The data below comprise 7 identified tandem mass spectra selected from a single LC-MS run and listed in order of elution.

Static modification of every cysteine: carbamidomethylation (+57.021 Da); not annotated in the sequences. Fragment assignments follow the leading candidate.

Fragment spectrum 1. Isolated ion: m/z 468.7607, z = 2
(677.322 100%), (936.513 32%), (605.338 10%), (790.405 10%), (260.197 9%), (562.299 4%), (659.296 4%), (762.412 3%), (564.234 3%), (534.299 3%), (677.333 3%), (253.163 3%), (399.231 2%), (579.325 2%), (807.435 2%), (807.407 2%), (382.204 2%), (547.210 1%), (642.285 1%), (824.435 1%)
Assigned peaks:
260.197	y2
399.231	b3
562.299	b4
677.322	b5
790.405	b6
253.163	b2-NH3
382.204	b3-NH3
534.299	a4
762.412	a6
936.513	precursor
564.234	int. REYD
ID: LREYDIK
Estimated confidence: 99%

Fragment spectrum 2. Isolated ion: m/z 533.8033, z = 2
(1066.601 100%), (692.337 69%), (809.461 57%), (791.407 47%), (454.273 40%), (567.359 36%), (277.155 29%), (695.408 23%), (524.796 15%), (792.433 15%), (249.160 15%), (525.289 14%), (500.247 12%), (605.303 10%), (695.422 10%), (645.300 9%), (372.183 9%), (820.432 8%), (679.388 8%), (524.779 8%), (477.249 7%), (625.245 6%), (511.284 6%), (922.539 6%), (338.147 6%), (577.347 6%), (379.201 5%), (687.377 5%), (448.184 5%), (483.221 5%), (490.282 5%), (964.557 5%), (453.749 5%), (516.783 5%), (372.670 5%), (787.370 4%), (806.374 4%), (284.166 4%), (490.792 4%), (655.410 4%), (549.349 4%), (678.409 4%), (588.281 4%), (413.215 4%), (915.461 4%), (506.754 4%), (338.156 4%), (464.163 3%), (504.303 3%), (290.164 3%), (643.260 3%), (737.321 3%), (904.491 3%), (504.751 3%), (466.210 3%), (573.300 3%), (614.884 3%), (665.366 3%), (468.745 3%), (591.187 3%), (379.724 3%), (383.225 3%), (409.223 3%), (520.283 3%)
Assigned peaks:
284.166	y2
454.273	y4
567.359	y5
695.422	y6
809.461	y7
922.539	y8
490.282	y9++
372.183	b4
500.247	b5
792.433	y7-NH3
483.221	b5-NH3
524.796	precursor-H2O++
525.289	precursor-NH3++
1066.601	precursor
413.215	int. GLNQ
ID: SGLNQLGLHK
Estimated confidence: 99%

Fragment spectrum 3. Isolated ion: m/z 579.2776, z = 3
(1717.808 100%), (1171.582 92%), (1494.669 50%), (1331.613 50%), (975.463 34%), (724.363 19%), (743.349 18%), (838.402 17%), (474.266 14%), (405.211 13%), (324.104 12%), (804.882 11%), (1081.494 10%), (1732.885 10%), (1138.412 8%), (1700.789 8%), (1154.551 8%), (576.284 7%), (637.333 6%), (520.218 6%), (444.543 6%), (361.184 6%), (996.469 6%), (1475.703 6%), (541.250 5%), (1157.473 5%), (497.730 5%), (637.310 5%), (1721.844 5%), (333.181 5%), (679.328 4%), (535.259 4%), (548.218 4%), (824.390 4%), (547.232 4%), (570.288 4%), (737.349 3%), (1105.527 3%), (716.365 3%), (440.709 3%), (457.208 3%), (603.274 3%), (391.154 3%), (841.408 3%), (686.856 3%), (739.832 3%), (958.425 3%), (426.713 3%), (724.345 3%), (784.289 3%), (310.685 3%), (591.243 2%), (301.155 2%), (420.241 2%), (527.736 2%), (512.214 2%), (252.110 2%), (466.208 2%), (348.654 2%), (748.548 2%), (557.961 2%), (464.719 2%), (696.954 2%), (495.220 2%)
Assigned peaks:
361.184	y3
474.266	y4
637.333	y5
724.363	y6
838.402	y7
975.463	y8
1171.582	y10
1331.613	y11
444.543	y11+++
1494.669	y12
405.211	b3
958.425	y8-NH3
1154.551	y10-NH3
547.232	b4-H2O
548.218	b4-NH3
743.349	b6-H2O
440.709	b7-H2O++
497.730	b8-H2O++
1081.494	b9-H2O
541.250	b9-H2O++
679.328	b11-H2O++
252.110	int. HN
520.218	int. YCPV
535.259	int. PVHNS
ID: QLYCPVHNSYLADR
Estimated confidence: 99%

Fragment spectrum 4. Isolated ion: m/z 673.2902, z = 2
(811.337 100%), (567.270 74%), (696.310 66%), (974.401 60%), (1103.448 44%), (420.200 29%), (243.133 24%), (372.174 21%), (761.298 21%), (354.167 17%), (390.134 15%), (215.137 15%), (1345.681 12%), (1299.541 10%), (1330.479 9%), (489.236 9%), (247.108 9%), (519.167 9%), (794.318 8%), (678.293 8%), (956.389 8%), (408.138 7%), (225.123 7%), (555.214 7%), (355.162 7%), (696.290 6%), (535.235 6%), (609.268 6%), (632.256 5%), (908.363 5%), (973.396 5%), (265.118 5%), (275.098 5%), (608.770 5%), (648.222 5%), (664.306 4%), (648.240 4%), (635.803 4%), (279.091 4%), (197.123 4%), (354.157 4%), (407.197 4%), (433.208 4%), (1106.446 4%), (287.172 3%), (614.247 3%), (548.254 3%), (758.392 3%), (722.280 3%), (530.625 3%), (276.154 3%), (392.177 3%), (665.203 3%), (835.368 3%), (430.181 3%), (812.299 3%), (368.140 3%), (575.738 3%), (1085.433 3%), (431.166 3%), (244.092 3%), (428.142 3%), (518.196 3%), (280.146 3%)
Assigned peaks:
420.200	y3
567.270	y4
696.310	y5
811.337	y6
974.401	y7
1103.448	y8
608.770	y9++
243.133	b2
372.174	b3
535.235	b4
678.293	y5-H2O
794.318	y6-NH3
956.389	y7-H2O
1085.433	y8-H2O
225.123	b2-H2O
354.167	b3-H2O
632.256	b5-H2O
761.298	b6-H2O
908.363	b7-H2O
215.137	a2
408.138	int. EYD
609.268	y9++ iso1
ID: ELEYDEFMNR
Estimated confidence: 99%

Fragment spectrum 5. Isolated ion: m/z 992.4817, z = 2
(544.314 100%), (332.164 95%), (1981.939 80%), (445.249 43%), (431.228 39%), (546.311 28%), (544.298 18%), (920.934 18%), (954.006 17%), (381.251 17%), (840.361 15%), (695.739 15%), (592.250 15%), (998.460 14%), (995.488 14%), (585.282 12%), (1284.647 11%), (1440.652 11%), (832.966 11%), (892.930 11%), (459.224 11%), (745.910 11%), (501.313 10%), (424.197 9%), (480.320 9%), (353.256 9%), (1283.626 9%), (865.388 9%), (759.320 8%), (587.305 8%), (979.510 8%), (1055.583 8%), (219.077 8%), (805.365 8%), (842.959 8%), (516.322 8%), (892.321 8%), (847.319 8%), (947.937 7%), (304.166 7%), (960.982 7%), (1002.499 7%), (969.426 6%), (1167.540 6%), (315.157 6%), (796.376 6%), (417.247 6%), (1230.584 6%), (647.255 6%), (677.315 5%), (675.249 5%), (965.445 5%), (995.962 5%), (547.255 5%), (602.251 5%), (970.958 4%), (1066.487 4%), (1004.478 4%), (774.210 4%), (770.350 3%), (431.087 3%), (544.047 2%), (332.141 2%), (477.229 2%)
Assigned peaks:
477.229	y4
592.250	y5
865.388	y8
1440.652	y13
770.350	y14++
219.077	b2
332.164	b3
445.249	b4
544.314	b5
459.224	y4-H2O
381.251	b4-CH4SO
480.320	b5-CH4SO
1002.499	b9-H2O
304.166	a3
516.322	a5
677.315	int. PDYTVT
ID: M[Oxidation]AILVPDYTVTATDDQSK
Estimated confidence: 90%

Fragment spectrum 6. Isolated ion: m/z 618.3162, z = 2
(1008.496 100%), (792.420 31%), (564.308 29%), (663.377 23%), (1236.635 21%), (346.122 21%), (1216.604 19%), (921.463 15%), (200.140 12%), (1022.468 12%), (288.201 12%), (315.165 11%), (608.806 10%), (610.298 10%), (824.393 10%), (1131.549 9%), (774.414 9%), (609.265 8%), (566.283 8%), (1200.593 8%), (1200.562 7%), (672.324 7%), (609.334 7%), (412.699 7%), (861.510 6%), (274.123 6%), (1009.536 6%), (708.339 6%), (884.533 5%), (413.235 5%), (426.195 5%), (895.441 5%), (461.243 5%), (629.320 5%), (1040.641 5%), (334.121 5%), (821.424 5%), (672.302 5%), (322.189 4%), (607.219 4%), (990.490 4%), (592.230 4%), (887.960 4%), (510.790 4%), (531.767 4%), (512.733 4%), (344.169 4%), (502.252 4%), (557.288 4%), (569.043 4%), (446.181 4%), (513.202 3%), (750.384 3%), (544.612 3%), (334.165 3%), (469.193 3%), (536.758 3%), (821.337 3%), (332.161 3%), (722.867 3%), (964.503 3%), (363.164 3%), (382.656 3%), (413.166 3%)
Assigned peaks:
288.201	y2
564.308	y4
663.377	y5
792.420	y6
921.463	y7
461.243	y7++
1008.496	y8
315.165	b3
672.324	b6
774.414	y6-H2O
990.490	y8-H2O
426.195	b4-H2O
200.140	a2
346.122	int. SEE
ID: NISEEVFELR
Estimated confidence: 99%

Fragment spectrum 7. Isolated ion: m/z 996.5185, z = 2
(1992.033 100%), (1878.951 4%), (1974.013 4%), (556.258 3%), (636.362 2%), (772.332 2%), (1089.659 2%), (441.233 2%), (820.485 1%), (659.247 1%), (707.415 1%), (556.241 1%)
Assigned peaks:
636.362	y6
707.415	y7
820.485	y8
1089.659	y11
1878.951	y18
441.233	b4
556.258	b5
772.332	b7
1992.033	precursor
ID: LPTEDSEMGLVLASALFAK
Estimated confidence: 90%

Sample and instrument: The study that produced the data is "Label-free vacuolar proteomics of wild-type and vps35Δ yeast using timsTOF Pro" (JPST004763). Material from Saccharomyces cerevisiae was analysed. Recorded for this sample: strain: BY4741; material: isolated vacuoles; genotype: vps35 deletion; time: stationary phase. Protease used: trypsin. Instrument | timsTOF Pro.